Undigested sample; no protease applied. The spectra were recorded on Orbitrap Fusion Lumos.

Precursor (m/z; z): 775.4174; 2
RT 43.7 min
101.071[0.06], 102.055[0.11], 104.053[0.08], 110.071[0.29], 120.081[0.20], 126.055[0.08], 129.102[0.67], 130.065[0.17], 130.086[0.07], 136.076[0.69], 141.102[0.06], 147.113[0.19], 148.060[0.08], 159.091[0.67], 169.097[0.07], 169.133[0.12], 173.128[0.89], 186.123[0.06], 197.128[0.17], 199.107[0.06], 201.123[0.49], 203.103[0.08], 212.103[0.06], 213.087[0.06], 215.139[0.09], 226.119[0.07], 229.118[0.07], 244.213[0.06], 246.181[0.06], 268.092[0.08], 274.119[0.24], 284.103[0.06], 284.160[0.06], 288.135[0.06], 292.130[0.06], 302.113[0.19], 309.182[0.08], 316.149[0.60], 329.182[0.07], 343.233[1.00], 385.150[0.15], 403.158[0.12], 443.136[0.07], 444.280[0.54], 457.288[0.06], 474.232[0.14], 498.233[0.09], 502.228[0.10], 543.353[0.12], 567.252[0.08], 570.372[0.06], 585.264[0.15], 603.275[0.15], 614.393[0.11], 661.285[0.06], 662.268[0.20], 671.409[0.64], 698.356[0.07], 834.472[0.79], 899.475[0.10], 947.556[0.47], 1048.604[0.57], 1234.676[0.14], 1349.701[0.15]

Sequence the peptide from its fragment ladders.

The precursor, m/z 775.4174 with charge state 2+, has neutral mass 1548.820 Da.

We read the y series from the C-terminus, starting from water plus a proton (19.018):
y1 147.113: +128.095 = K
y2 246.181: +99.068 = V
y3 343.233: +97.052 = P
y4 444.280: +101.047 = T
y5 543.353: +99.073 = V
y6 614.393: +71.040 = A
y7 671.409: +57.016 = G
y8 834.472: +163.063 = Y
y9 947.556: +113.084 = L/I
y10 1048.604: +101.048 = T
y11 1234.676: +186.072 = W
y12 1349.701: +115.025 = D
Remaining mass between the last y ion and MH+: 200.13 = maybe L/I + S, or T + V; order not shown

b ladder as read from the N-terminus, with a proton (1.007) as the base:
b2 201.123: +200.116 = maybe L/I + S, or T + V; order not shown
b3 316.149: +115.026 = D
b4 502.228: +186.079 = W
b5 603.275: +101.047 = T

These singly charged ions give only part of the sequence: (200.116 Da)DWTLYGAVTPVK. L is written for L/I.

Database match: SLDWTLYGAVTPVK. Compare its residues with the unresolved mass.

200.116: SL, 200.116 by calculation
The whole peptide comes to 1548.819 Da, against 1548.820 measured.

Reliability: 0.99
Peaks accounted for: y3 343.233 | a2 173.128 | y8 834.472 | Imm-Y 136.076 | y1-18 129.102 | Imm-W 159.091 | y7 671.409 | b3 316.149 | y10 1048.604 | y4 444.280 | b2 201.123 | y9 947.556 | internal DW-28 274.119 | internal DW 302.113 | y1 147.113 | internal PV 197.128 | y12 1349.701 | b5-18 585.264 | b5 603.275 | internal DWT-18 385.150 | a4 474.232 | y11 1234.676 | internal PV-28 169.133 | y5 543.353 | internal DWT 403.158 | y6 614.393 | b4 502.228 | internal TL 215.139 | internal GAVT 329.182 | b6-18 698.356 | internal LD 229.118 | y1-17 130.086 | y2 246.181 | internal YGA 292.130 | internal TP 199.107 | internal WT 288.135